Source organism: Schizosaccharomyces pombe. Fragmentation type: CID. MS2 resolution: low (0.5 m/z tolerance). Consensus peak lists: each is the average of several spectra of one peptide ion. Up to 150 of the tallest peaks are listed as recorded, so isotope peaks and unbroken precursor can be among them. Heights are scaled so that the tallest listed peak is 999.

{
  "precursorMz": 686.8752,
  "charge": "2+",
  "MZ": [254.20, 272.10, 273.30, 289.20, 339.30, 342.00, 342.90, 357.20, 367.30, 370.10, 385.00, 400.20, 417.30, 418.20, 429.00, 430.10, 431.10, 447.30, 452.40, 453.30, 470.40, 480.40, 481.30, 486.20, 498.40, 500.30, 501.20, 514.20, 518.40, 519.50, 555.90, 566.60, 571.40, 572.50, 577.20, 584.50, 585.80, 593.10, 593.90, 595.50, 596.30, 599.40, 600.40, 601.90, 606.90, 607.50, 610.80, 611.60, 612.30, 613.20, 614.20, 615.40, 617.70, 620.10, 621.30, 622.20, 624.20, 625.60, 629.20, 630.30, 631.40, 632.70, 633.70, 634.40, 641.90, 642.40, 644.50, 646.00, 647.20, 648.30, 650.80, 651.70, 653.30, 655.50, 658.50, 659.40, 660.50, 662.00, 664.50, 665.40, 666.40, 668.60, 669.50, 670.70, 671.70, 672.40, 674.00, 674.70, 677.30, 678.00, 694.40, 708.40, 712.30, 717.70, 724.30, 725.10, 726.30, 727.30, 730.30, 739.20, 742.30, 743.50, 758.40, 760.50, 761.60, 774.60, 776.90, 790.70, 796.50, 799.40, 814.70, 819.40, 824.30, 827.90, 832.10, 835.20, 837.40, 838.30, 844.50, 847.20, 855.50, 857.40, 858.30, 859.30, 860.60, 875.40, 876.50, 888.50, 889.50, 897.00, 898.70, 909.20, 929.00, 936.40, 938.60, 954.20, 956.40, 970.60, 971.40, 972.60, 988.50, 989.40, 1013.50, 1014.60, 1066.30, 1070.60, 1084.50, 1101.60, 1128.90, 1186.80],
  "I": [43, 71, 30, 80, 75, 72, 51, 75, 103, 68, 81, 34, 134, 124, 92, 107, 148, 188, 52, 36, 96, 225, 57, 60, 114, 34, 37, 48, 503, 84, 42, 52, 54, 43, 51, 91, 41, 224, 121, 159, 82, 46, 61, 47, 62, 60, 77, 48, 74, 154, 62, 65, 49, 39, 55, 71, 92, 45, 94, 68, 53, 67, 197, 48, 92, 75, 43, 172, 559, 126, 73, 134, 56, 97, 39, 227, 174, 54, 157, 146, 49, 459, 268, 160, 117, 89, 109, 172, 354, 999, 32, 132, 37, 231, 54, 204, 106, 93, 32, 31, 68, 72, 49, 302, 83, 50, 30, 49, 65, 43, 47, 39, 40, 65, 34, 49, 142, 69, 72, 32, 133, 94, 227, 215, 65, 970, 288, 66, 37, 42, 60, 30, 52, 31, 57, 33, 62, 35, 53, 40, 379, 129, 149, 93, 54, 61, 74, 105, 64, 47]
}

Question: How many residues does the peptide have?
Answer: A total of 12 residues.

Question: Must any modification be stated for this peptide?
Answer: No reportable modification.

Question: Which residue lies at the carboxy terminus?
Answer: Arginine [R].

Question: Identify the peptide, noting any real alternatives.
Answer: LGTLIDLETQNR, high

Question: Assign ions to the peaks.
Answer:
- b3-H2O, 254.20
- y2, 289.20
- a4, 357.20
- b4-H2O, 367.30
- y3, 417.30
- a5, 470.40
- b5-H2O, 480.40
- b5-H2O M+1, 481.30
- b5, 498.40
- y4-H2O, 500.30
- y4, 518.40
- y4 M+1, 519.50
- b6, 613.20
- b6 M+1, 614.20
- y5-H2O, 629.20
- y5, 647.20
- y5 M+1, 648.30
- precursor-H2O^2+, 678.00
- b7-H2O, 708.40
- y6, 760.50
- y6 M+1, 761.60
- b8-H2O, 837.40
- b8-H2O M+1, 838.30
- b8, 855.50
- y7-H2O, 857.40
- y7, 875.40
- y7 M+1, 876.50
- b9-H2O, 938.60
- y8, 988.50
- y8 M+1, 989.40
- y9, 1101.60

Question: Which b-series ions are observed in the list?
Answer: b5, b6 and b8.

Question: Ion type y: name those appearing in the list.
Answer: y2, y3, y4, y5, y6, y7, y8 and y9.